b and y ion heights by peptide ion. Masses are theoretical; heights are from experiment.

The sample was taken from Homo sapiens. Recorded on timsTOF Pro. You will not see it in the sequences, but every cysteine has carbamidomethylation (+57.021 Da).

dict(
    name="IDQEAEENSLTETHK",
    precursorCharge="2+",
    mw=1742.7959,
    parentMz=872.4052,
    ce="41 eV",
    mz_array=np.array([1258.591, 1187.554, 1058.511, 929.469, 929.385, 815.426, 728.394, 686.299, 557.257, 514.262, 486.219, 357.177, 229.118]),
    intensity_array=np.array([85.5, 95.7, 71.0, 91.3, 39.1, 82.6, 81.2, 85.5, 36.2, 97.1, 44.9, 94.2, 100.0]),
    annotation=["y11", "y10", "y9", "y8", "b8", "y7", "y6", "b6", "b5", "y4", "b4", "b3", "b2"]
)

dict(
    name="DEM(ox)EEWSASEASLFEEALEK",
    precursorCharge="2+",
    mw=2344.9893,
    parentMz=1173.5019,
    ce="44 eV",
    mz_array=np.array([1628.642, 1510.727, 1481.574, 1423.695, 1368.490, 1352.658, 1281.458, 1265.626, 1136.583, 1081.378, 1065.546, 994.346, 978.514, 923.309, 865.430, 836.277, 718.362, 650.197, 589.319, 521.155, 460.277, 392.112, 389.239, 276.155]),
    intensity_array=np.array([16.7, 19.8, 15.1, 5.7, 20.3, 31.2, 21.9, 18.2, 21.9, 6.8, 22.9, 28.6, 28.1, 28.6, 35.9, 100.0, 27.6, 84.9, 34.9, 46.4, 38.5, 51.0, 46.9, 37.0]),
    annotation=["b14", "y14", "b13", "y13", "b12", "y12", "b11", "y11", "y10", "b9", "y9", "b8", "y8", "b7", "y7", "b6", "y6", "b5", "y5", "b4", "y4", "b3", "y3", "y2"]
)

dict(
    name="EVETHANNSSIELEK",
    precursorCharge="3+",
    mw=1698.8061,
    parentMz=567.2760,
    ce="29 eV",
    mz_array=np.array([1104.553, 1033.516, 919.473, 805.430, 736.355, 718.398, 671.833, 631.366, 621.310, 535.231, 518.282, 389.239, 316.187, 276.155]),
    intensity_array=np.array([18.2, 7.6, 18.2, 22.7, 81.1, 100.0, 68.9, 65.1, 40.9, 39.4, 66.7, 67.4, 55.3, 47.0]),
    annotation=["y10", "y9", "y8", "y7", "y13^2", "y6", "y12^2", "y5", "y11^2", "b10^2", "y4", "y3", "y5^2", "y2"]
)

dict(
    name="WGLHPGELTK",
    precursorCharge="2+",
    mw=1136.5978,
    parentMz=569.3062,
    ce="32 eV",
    mz_array=np.array([991.500, 951.526, 894.504, 890.452, 781.420, 777.368, 644.361, 591.304, 547.309, 494.251, 361.245, 248.160, 244.108]),
    intensity_array=np.array([20.7, 23.6, 31.6, 27.6, 12.6, 17.2, 100.0, 23.6, 13.2, 25.3, 24.1, 43.1, 63.8]),
    annotation=["b9", "y9", "y8", "b8", "y7", "b7", "y6", "b5", "y5", "b4", "y3", "y2", "b2"]
)

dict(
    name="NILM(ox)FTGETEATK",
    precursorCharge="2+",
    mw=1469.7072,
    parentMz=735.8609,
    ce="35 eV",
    mz_array=np.array([1243.588, 1130.503, 983.468, 922.434, 836.400, 736.370, 735.352, 678.330, 635.322, 549.288, 488.254, 448.240, 341.218, 228.134]),
    intensity_array=np.array([18.0, 8.6, 38.1, 38.1, 30.9, 100.0, 53.2, 30.2, 63.3, 15.1, 98.6, 40.3, 34.5, 46.8]),
    annotation=["y11", "y10", "y9", "b8", "y8", "b6", "y7", "y6", "b5", "y5", "b4", "y4", "b3", "b2"]
)

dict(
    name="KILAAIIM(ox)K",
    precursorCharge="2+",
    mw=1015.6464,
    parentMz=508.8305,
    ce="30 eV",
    mz_array=np.array([888.559, 870.548, 775.475, 723.513, 662.391, 610.429, 591.353, 520.316, 497.345, 426.307, 407.232, 355.270, 294.148, 242.186]),
    intensity_array=np.array([12.3, 36.4, 82.7, 74.1, 84.6, 83.9, 50.0, 34.6, 26.5, 27.8, 34.6, 47.5, 100.0, 63.6]),
    annotation=["y8", "b8", "y7", "b7", "y6", "b6", "y5", "y4", "b5", "b4", "y3", "b3", "y2", "b2"]
)